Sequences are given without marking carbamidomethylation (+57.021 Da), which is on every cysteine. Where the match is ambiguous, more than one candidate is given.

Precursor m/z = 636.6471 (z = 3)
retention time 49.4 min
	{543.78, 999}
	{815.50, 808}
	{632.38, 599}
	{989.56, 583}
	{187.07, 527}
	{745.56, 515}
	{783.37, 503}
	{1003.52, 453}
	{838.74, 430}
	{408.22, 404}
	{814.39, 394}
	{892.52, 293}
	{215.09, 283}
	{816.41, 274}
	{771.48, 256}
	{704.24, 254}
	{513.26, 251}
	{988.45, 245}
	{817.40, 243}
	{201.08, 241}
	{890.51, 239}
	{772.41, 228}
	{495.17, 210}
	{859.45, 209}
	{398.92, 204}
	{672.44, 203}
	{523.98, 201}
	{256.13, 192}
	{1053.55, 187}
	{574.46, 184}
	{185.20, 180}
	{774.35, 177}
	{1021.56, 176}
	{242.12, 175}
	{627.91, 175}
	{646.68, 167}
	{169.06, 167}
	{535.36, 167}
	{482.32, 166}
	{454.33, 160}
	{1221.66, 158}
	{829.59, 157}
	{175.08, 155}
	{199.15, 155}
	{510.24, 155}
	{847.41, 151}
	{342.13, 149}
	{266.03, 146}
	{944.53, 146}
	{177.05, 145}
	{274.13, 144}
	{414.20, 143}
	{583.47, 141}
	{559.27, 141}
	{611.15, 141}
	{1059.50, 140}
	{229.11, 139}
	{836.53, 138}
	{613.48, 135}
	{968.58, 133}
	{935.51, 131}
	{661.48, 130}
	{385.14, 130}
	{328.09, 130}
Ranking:
1) DVQGTDASLDEELDR(+10)VK(+8) (near certain, 99%)
PTMs: a heavy SILAC label on R15 and a heavy SILAC label on K17
Elemental formula: C65[13C]12H128N16[15N]6O33
Precursor mass error: -2.3 ppm
Share of listed intensity explained: 18%
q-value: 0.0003
Source protein: Stomatin-like protein 2, mitochondrial (STOML2, Q9UJZ1)
Location: 338-354
Taxon: Homo sapiens
Measured neutral mass: 1906.919 Da
Order taken from the database: D1-V2, G4-T5, D6-A7, D10-L13, D14-K17
Fragment annotation: 187.07 [a2] | 783.37 [y14²⁺] | 408.22 [y10³⁺] | 215.09 [b2] | 704.24 [y12²⁺] | 774.35 [b8] | 1021.56 [y8] | 535.36 [y4] | 1221.66 [y10] | 847.41 [y15²⁺]

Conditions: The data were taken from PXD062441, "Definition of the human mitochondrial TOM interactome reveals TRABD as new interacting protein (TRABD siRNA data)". The biological material was derived from Homo sapiens. Conditions of this sample: strain: HEK293 Flp-In T-REx; material: whole cell lysate; medium: SILAC DMEM high glucose with 10% dialyzed FBS; time: 72 h after siRNA transfection; silac mix: TRABD siRNA versus non-targeting siRNA. Proteolysis was carried out with trypsin. Mass spectrometer Orbitrap Ascend, fragmentation HCD. Expect fragment mass errors of up to 0.5 m/z.